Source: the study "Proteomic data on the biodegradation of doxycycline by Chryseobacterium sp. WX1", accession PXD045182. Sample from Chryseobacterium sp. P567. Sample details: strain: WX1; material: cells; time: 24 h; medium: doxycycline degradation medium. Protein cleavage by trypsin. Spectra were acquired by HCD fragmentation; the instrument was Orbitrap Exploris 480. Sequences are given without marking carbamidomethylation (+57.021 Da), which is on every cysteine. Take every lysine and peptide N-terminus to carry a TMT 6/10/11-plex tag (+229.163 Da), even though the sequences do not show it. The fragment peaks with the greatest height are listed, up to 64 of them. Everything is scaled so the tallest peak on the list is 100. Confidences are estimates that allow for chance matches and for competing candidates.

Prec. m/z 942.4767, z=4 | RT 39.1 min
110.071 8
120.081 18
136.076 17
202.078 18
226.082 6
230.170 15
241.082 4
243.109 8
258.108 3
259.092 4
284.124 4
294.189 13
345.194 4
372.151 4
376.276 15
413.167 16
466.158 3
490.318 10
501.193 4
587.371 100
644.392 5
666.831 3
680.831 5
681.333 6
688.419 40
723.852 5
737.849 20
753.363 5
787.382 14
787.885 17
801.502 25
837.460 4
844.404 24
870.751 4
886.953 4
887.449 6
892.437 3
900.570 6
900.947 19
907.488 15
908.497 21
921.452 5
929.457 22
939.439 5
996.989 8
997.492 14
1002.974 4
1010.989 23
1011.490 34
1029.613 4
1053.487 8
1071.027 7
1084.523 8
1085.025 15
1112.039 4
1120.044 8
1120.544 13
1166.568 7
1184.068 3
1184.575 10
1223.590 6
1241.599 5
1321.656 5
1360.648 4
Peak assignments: 376.276 is y1 +K; 490.318 is y2 +N; 587.371 is y3 +P; 294.189 is y3^2; 688.419 is y4 +T; 801.502 is y5 +L; 900.570 is y6 +V; 1029.613 is y7 +E; 345.194 is b1 +D; 753.363 is b5; 939.439 is b6 +W; 1053.487 is b7 +N; 1166.568 is b8 +L; 1223.590 is b9 +G; 1360.648 is b10 +H; 680.831 is b10^2; 737.849 is b11^2 +N; 787.382 is b12^2 +V; 844.404 is b13^2 +N; 900.947 is b14^2 +I; 929.457 is b15^2 +G; 1010.989 is b16^2 +Y; 1084.523 is b17^2 +F; 1120.044 is b18^2 +A; 1184.068 is b19^2 +Q; 892.437 is b14-17^2; 241.082 is internal-EE-18; 243.109 is internal-QN; 258.108 is internal-QE; 259.092 is internal-EE; 372.151 is internal-NQE; 501.193 is internal-NQEE; 110.071 is immonium H; 120.081 is immonium F; 136.076 is immonium Y; 230.170 is whole tag; 681.333 is b10^2 iso1; 787.885 is b12^2 iso1; 1011.490 is b16^2 iso1; 1085.025 is b17^2 iso1; 1120.544 is b18^2 iso1
Peptide candidates:
1. DYSGTWNLGHNVNIGYFAQNQEEVLTPNK, probability 99%
Mods: only the fixed ones | Monoisotopic mass: 3765.8793 Da | Matched intensity: 77% | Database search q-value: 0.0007 | Residues whose order the peaks leave open: Y2-T5, N20-E22